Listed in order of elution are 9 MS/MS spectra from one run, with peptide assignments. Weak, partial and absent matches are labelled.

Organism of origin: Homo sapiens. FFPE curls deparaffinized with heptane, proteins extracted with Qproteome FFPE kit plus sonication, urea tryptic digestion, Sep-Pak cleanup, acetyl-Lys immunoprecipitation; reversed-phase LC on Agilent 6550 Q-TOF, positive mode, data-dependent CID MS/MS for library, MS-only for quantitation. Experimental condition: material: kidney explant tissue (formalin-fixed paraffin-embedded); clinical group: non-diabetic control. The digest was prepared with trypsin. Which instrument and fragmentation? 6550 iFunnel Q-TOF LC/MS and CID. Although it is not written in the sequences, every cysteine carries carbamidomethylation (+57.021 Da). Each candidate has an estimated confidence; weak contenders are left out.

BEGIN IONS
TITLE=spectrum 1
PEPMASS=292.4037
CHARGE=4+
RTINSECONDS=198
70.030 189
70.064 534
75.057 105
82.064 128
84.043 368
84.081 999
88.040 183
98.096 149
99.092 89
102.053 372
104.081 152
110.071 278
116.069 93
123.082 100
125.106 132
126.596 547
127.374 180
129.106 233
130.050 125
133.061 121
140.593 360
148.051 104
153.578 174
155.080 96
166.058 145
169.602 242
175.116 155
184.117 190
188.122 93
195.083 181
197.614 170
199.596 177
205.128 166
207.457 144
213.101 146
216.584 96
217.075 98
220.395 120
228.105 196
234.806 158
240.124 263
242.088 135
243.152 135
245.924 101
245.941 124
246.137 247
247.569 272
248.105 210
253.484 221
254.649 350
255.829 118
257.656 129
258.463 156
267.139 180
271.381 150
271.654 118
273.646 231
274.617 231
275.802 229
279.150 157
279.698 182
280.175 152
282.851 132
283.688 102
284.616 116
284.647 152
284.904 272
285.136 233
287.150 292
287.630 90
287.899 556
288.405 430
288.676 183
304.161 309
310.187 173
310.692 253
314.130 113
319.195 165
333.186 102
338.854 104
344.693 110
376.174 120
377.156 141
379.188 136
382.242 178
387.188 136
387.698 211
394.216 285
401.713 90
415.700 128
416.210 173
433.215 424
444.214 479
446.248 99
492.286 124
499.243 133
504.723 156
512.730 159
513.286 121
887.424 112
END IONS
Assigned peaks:
y1: 175.12
y2: 304.16
y4^2: 274.62
y6^2: 387.19
y6^3: 258.46
y7^2: 415.70
y8: 887.42
y8^2: 444.21
b2: 280.18
b2^2: 140.59
b4: 394.22
b4^2: 197.61
b5^2: 246.14
b6^2: 310.19
precursor-H2O^4: 287.90
P immonium: 70.06
E-H2O immonium: 84.04
K-NH3 immonium: 84.08
D immonium: 88.04
E immonium: 102.05
H immonium: 110.07
Interpretation: K(me)HGGPKDEER (90%)
Calculated mass: 1165.5840 Da
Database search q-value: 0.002

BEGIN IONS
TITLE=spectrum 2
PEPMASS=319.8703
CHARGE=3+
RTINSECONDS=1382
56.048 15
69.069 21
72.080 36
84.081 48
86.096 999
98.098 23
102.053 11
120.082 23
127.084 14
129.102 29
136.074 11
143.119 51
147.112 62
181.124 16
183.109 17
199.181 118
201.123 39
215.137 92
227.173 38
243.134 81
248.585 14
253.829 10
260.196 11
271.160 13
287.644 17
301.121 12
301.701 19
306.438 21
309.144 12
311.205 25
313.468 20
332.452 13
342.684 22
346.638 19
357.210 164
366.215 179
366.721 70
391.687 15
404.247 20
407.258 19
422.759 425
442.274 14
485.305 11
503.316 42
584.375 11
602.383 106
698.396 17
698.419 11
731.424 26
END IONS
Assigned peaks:
y1: 147.11
y3: 404.25
y4: 503.32
y5: 602.38
y6: 731.42
y6^2: 366.22
y7^2: 422.76
b2: 227.17
y1-H2O: 129.10
y4-H2O: 485.31
y5-H2O: 584.38
y6-H2O^2: 357.21
a2: 199.18
internal LE-CO: 215.14
internal LE: 243.13
V immonium: 72.08
K-NH3 immonium: 84.08
L/I immonium: 86.10
E immonium: 102.05
Interpretation: ILEVVK(me)DK (75%); ILEVVKD(me)K (15%)
These differ only in where the modification sits.

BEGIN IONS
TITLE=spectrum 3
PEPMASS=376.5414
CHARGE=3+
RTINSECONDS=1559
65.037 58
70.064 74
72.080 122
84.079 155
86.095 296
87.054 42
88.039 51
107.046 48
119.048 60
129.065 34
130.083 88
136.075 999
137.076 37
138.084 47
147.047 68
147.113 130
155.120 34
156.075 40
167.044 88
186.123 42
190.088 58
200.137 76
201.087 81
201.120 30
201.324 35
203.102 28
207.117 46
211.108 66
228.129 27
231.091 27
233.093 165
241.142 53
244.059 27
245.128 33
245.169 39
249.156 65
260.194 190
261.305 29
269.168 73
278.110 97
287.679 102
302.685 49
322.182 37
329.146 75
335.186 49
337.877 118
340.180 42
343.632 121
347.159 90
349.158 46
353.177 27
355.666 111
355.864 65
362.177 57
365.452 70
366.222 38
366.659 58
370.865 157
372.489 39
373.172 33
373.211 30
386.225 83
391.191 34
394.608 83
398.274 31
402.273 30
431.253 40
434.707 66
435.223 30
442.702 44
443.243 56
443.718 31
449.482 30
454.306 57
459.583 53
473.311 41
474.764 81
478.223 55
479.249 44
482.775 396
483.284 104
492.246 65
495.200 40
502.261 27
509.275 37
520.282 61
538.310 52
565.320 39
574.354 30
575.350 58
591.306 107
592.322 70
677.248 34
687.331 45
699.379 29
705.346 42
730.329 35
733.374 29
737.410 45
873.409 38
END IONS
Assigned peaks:
y1: 147.11
y2: 260.19
y5: 574.35
y5^2: 287.68
y6: 737.41
y8^2: 482.78
y8^3: 322.18
b2: 278.11
b3: 391.19
b7^2: 434.71
y1-NH3: 130.08
precursor-NH3^3: 370.87
internal YGK(me)D: 478.22
K-NH3 immonium: 84.08
L/I immonium: 86.10
N immonium: 87.05
D immonium: 88.04
Y immonium: 136.08
Y immonium isotope: 137.08
Interpretation: YNLYGK(me)DIK (70%); YNLYGKD(me)IK (15%)
These differ only in where the modification sits.

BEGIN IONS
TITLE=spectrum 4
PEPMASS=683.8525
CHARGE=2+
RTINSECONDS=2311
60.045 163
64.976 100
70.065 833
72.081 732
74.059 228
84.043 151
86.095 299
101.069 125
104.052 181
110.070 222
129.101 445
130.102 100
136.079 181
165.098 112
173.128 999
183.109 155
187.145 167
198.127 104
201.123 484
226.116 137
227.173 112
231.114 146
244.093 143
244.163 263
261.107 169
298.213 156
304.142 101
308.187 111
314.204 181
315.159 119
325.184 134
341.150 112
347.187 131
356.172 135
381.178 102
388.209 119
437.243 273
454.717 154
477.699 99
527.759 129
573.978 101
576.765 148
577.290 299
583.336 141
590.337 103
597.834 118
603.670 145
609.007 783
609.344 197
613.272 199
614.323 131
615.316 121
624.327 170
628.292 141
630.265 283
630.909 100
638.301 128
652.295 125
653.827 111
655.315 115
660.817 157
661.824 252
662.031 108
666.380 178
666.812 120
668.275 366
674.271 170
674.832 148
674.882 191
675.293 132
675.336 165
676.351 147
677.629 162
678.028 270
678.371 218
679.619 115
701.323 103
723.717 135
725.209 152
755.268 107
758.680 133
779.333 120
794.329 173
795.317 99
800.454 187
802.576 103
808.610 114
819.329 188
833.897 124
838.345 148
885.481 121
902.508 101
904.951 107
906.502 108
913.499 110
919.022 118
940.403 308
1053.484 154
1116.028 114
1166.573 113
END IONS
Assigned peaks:
y2: 244.16
y4: 388.21
y8: 940.40
y9: 1053.48
y10: 1166.57
b2: 201.12
b3: 314.20
y1-H2O: 129.10
b2-H2O: 183.11
a1: 74.06
a2: 173.13
precursor-H2O^2: 674.83
precursor-NH3^2: 675.34
P immonium: 70.07
V immonium: 72.08
Q-NH3 immonium: 84.04
L/I immonium: 86.10
Q immonium: 101.07
Interpretation: TVIIEQSWGSPK with a sodium ion in place of a proton (+21.982 Da); the site is not settled (40%)

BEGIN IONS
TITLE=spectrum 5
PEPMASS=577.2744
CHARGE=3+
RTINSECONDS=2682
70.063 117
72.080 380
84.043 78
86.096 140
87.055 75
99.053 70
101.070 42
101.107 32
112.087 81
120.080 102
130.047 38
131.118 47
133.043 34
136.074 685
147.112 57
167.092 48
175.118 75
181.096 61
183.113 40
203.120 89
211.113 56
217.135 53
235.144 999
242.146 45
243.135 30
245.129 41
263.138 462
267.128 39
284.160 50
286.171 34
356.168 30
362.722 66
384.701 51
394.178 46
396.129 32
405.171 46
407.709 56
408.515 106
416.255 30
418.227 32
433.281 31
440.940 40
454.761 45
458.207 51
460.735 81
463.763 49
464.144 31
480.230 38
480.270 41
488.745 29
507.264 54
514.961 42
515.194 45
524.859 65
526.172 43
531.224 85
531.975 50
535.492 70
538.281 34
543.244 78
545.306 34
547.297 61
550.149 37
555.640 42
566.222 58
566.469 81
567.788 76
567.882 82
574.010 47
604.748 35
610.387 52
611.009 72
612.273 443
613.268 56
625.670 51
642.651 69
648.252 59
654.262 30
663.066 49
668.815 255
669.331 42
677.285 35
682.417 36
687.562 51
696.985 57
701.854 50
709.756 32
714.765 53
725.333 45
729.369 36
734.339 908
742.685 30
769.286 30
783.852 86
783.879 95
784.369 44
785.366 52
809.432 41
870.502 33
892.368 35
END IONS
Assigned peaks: none
Interpretation: not identified

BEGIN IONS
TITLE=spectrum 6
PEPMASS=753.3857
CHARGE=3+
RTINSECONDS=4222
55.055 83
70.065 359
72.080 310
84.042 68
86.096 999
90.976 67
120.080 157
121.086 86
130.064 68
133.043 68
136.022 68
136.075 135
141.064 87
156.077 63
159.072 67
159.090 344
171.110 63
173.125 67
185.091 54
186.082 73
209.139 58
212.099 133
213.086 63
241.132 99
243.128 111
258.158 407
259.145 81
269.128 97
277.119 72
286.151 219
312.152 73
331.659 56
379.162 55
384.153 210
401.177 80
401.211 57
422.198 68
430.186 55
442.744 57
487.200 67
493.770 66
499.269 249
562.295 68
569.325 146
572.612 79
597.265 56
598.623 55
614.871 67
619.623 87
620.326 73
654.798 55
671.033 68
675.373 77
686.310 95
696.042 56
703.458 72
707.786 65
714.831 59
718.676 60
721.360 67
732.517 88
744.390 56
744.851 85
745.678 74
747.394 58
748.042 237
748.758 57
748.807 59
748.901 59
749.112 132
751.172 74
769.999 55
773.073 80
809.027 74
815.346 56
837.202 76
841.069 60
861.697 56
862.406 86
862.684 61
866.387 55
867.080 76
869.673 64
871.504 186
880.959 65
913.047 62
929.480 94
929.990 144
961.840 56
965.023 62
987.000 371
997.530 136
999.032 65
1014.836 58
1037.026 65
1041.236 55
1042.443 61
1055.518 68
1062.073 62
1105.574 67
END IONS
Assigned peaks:
y5: 562.30
y6: 675.37
y8: 871.50
y9^2: 493.77
y16^2: 880.96
y17^2: 929.48
y18^2: 987.00
b2: 286.15
b3: 401.18
a2: 258.16
precursor-H2O^3: 747.39
internal VDP: 312.15
P immonium: 70.07
V immonium: 72.08
L/I immonium: 86.10
W immonium: 159.09
y17^2 isotope: 929.99
Interpretation: WVDPNSPVLLEDPVLCALAK with a sodium ion in place of a proton (+21.982 Da); the site is not settled (25%)

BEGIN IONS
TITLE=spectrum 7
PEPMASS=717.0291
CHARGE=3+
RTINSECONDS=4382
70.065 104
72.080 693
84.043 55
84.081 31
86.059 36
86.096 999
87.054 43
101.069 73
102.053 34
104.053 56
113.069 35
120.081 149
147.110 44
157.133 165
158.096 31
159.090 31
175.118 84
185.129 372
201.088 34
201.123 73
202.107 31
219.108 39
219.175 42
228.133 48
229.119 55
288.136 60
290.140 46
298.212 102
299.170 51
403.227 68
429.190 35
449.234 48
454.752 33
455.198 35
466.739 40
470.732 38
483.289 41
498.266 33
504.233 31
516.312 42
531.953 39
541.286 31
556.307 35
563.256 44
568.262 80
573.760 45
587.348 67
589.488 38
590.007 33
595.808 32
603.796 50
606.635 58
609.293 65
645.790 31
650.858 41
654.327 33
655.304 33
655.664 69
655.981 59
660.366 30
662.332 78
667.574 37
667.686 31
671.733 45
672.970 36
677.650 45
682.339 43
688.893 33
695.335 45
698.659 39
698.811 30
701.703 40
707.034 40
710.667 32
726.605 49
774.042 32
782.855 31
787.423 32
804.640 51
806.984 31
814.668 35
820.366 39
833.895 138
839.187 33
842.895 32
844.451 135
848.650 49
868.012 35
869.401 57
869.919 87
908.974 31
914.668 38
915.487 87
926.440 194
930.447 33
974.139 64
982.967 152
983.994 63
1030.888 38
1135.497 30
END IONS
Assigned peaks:
y1: 175.12
y3: 403.23
y4: 516.31
y5: 587.35
y7: 787.42
y8: 844.45
y9: 915.49
y16^2: 833.90
y17^2: 869.40
y18^2: 926.44
y19^2: 982.97
b2: 185.13
b3: 298.21
b5: 483.29
y9-H2O^2: 449.23
a2: 157.13
internal AE: 201.09
internal LD-CO: 201.12
internal IN: 228.13
internal LD: 229.12
internal INA: 299.17
V immonium: 72.08
E-H2O immonium: 84.04
L/I immonium: 86.10
N immonium: 87.05
E immonium: 102.05
Interpretation: ALINADELASDVAGAEALLDR with a sodium ion in place of a proton (+21.982 Da); the site is not settled (90%)

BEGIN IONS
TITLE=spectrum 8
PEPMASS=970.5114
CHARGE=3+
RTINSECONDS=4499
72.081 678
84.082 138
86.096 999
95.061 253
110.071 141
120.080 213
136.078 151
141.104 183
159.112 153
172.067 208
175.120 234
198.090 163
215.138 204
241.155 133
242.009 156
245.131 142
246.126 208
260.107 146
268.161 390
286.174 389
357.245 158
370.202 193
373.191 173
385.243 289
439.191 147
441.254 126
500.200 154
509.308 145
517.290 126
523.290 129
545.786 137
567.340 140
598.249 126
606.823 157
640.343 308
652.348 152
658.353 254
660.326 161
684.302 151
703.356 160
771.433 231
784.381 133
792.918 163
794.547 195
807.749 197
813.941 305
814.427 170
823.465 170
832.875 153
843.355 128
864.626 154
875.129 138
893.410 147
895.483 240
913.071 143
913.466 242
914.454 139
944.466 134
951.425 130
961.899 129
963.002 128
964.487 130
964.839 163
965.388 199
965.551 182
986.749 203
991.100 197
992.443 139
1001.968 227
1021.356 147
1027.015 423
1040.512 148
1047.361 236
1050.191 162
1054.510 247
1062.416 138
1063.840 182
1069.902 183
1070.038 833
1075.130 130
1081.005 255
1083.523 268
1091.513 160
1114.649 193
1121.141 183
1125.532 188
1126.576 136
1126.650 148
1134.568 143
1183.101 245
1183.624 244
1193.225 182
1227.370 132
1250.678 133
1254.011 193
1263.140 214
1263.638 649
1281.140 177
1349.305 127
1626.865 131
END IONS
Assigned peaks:
y5: 517.29
y7: 703.36
y16: 1626.87
y16^2: 813.94
y17^2: 895.48
y20^2: 1070.04
y21^2: 1126.58
y22^2: 1183.10
y23^2: 1263.14
b3: 286.17
b4: 385.24
b6: 658.35
b7: 771.43
y11-H2O: 1183.62
b3-H2O: 268.16
b6-H2O: 640.34
a4: 357.25
precursor-H2O^3: 964.49
precursor-NH3^3: 964.84
V immonium: 72.08
K-NH3 immonium: 84.08
L/I immonium: 86.10
F immonium: 120.08
Y immonium: 136.08
Interpretation: ATLVCLISDFYPGAVTVAWK(me)ADSSPVK (30%)

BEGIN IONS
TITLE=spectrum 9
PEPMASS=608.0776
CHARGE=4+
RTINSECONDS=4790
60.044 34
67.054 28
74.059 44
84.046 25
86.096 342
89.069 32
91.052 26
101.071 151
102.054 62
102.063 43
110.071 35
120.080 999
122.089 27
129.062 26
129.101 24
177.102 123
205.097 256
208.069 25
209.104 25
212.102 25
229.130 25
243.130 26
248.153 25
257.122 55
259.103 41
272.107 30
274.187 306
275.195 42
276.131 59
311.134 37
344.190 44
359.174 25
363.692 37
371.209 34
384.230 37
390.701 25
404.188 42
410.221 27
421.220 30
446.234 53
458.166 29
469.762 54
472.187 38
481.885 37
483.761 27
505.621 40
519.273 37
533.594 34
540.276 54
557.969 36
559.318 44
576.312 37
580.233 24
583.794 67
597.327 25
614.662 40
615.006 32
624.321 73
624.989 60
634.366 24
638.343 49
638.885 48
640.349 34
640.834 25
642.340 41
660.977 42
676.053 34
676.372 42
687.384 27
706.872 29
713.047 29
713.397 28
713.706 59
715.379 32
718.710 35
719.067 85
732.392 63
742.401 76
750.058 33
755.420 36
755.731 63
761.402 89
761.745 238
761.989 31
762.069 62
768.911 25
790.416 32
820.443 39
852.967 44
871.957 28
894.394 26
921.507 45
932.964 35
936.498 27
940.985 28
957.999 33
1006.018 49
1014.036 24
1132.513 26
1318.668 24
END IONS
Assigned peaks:
y2: 274.19
y4: 446.23
y5: 559.32
y6: 687.38
y6^2: 344.19
y10^2: 540.28
y11^2: 583.79
y14^2: 732.39
y16^2: 852.97
y17^2: 921.51
y17^3: 614.66
y18^3: 638.34
y19^3: 676.05
y21^3: 742.40
y22^3: 761.40
b2: 205.10
b3: 276.13
b4: 404.19
b9^2: 483.76
b10^2: 519.27
b17^2: 871.96
y3-H2O: 371.21
b8-H2O: 820.44
a2: 177.10
internal AH: 209.10
internal GAQ: 257.12
S immonium: 60.04
L/I immonium: 86.10
Q immonium: 101.07
H immonium: 110.07
F immonium: 120.08
Interpretation: FGAQLAHIQALISGIEAQLGDVR with a sodium ion in place of a proton (+21.982 Da); the site is not settled (90%)